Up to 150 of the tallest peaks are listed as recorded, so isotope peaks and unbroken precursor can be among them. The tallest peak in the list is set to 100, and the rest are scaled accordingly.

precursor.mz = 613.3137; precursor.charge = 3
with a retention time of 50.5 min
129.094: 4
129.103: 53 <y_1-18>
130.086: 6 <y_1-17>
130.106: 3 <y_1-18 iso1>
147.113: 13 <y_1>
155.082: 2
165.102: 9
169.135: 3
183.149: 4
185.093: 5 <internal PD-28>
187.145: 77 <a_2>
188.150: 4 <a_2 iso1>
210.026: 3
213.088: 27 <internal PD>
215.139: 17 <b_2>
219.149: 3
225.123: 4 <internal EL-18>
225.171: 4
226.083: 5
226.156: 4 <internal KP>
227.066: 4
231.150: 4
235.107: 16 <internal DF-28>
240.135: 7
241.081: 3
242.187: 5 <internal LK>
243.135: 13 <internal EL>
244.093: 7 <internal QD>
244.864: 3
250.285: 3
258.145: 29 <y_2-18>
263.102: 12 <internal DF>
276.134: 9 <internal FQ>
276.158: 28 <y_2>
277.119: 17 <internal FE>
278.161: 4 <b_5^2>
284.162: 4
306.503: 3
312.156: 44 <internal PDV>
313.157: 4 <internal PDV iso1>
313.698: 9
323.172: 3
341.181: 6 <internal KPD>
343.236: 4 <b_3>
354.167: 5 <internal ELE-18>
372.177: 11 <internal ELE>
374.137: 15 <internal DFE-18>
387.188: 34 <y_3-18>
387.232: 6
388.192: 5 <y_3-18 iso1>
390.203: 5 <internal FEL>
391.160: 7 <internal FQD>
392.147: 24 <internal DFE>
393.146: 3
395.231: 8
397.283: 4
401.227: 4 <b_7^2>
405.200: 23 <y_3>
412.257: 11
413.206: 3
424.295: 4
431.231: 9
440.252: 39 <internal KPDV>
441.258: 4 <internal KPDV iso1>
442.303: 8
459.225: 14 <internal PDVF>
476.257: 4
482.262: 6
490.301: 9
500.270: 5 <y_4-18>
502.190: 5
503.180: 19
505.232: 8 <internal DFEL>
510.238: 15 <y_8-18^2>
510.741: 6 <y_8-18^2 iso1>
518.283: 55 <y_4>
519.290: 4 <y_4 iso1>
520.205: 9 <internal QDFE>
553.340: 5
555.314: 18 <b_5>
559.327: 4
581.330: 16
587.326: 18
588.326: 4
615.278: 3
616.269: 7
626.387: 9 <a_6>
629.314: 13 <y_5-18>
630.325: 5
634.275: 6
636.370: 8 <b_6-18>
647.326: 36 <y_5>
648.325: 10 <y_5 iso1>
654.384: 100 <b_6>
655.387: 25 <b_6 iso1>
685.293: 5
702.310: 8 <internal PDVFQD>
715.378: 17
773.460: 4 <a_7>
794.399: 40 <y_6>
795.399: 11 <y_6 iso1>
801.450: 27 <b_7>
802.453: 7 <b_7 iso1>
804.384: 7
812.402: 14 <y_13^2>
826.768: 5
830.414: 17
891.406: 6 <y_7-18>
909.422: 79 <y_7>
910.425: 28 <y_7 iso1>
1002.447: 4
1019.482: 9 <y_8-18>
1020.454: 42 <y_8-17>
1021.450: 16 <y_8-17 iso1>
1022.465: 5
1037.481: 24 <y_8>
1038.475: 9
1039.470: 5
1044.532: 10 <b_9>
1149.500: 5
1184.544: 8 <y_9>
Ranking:
  TLKPDVFQDFELEEK [0.99]
Modifications: none
Precursor error: +2.6 ppm
Share of listed intensity explained: 79%
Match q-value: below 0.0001
Protein: NADH-cytochrome b5 reductase (FUG_LOCUS245042, A0A2H3FXS3)
Position in protein: 61-75
Species: Gibberella zeae
Measured neutral mass: 1836.919 Da
Residues the ladder does not order: T1-L2, P4-D5

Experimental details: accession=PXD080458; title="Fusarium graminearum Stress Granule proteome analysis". Sample species: Fusarium graminearum. Recorded for this sample: extract: stress granule-enriched fraction. Peptides were generated by digestion with trypsin. The instrument in this experiment was Q Exactive.